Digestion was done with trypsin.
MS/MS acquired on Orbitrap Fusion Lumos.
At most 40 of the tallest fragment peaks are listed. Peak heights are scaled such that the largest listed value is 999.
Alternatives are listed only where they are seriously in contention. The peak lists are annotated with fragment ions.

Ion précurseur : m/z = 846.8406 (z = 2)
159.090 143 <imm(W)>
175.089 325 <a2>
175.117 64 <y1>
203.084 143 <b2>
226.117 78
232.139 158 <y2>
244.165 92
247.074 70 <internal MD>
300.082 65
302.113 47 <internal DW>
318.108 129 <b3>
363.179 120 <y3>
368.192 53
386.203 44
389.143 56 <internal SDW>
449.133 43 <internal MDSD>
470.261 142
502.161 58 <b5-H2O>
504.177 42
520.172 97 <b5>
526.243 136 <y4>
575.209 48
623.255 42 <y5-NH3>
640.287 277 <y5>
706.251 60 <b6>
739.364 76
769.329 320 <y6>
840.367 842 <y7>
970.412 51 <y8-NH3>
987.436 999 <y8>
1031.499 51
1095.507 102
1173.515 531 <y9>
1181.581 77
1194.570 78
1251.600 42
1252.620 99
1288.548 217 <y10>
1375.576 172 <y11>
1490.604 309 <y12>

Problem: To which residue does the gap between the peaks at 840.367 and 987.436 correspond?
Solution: The gap amounts to 147.069; the matching residue is phenylalanine (F) at residue mass 147.068.

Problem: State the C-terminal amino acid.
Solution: Arginine (R)

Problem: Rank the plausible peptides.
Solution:
- AMDSDWFAENYMGR (prob. 99%)

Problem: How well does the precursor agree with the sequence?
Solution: Theory gives m/z 846.8427; the error is then -2.5 ppm.

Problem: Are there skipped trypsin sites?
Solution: None present.

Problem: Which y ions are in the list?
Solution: y1, y2, y3, y4, y5, y6, y7, y8, y9, y10, y11 and y12.